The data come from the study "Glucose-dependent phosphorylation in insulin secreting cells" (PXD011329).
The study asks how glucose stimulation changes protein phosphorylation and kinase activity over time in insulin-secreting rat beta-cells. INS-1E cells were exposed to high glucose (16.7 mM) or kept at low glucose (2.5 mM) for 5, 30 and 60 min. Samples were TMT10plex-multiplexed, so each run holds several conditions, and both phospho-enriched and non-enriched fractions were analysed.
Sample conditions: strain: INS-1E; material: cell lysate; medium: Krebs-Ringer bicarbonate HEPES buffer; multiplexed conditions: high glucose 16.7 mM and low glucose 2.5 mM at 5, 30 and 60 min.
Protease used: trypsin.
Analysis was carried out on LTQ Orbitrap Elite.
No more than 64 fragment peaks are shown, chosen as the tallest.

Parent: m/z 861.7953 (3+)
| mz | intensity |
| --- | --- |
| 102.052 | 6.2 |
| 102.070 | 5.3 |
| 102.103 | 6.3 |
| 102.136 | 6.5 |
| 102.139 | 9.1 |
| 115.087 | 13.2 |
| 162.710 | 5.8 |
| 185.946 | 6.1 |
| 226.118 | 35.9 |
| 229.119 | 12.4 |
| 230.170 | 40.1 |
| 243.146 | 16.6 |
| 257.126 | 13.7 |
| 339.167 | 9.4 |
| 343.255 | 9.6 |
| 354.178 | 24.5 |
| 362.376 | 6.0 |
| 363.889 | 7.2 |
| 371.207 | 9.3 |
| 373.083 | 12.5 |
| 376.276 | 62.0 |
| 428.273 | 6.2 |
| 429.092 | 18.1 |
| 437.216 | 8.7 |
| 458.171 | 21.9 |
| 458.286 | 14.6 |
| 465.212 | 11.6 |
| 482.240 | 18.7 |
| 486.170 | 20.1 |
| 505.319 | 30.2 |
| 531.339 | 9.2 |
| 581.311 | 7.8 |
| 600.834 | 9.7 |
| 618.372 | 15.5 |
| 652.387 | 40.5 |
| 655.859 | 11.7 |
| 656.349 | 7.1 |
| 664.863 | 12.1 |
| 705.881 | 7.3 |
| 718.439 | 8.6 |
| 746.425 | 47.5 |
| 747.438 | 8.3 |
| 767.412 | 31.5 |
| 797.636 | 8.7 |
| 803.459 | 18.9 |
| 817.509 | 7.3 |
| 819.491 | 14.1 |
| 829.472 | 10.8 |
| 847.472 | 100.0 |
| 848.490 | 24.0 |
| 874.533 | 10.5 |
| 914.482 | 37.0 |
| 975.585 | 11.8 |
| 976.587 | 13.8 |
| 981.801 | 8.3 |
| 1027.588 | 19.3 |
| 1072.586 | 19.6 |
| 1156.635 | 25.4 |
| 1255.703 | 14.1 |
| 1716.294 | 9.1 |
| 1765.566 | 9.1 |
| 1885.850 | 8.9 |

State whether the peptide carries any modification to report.
Yes. Present: a TMT 6/10/11-plex tag on the N-terminus and a TMT 6/10/11-plex tag on K18.

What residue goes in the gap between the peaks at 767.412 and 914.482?
Gap of 147.070 observed, consistent with residue mass 147.068 for phenylalanine (F).

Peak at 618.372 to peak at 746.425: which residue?
The gap amounts to 128.053; the matching residue is glutamine (Q) at residue mass 128.059.

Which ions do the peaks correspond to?
m/z 847.472: b6
m/z 376.276: y1
m/z 746.425: b5
m/z 652.387: y3
m/z 230.170: cleaved tag
m/z 914.482: y5
m/z 767.412: y4
m/z 505.319: y2
m/z 354.178: int PQQ
m/z 1072.586: b8
m/z 618.372: b4
m/z 343.255: b1
m/z 531.339: b3

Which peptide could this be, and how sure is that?
#1 [TMT6plex]-LSTSQTPQQQVELFDFEK[TMT6plex] (confidence 0.99)